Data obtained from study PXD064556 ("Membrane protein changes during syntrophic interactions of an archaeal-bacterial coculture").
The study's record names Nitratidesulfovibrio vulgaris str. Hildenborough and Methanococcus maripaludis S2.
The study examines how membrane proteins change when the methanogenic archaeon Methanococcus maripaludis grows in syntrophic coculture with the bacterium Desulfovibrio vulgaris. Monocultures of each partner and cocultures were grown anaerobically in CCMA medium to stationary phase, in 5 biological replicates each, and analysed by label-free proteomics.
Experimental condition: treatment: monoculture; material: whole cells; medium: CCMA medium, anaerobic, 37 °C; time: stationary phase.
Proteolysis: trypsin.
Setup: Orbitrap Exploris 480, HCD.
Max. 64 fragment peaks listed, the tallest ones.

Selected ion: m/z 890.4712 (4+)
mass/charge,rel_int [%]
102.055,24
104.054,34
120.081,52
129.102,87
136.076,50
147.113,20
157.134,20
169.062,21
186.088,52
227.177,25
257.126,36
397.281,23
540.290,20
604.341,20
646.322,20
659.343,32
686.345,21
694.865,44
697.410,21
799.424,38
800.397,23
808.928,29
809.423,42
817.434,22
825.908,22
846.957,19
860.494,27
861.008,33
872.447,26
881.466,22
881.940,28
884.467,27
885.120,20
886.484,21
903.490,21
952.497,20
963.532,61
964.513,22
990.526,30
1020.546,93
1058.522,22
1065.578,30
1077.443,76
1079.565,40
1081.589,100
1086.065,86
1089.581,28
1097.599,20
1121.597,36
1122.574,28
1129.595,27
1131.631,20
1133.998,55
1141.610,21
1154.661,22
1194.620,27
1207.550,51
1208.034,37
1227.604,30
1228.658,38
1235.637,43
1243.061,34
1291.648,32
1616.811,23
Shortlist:
1) KGLAAYGIESVNNAMNFSAIDTLLLTDEYLRR	0.45
2) KGLAAYGLESVNNAMNFSAIDTLLLTDEYLRR	0.45
These differ only by I and L, which have the same mass.
Observed mass: 3557.856 Da
Annotation (best match):
m/z 952.50: y7
m/z 1065.58: y8 +L
m/z 963.53: y16²⁺
m/z 1020.55: y17²⁺ +N
m/z 1086.07: y18²⁺ +M
m/z 1121.60: y19²⁺ +A
m/z 1235.64: y21²⁺ +NN
m/z 604.34: b6
m/z 903.49: b9 +GIE
m/z 990.53: b10 +S
m/z 1089.58: b11 +V
m/z 659.34: b13²⁺ +NN
m/z 694.87: b14²⁺ +A
m/z 881.47: y15-NH3²⁺
m/z 886.48: b9-NH3
m/z 686.35: b14-NH3²⁺
m/z 881.94: b17-H2O²⁺
m/z 102.06: imm. E
m/z 104.05: imm. M
m/z 120.08: imm. F
m/z 136.08: imm. Y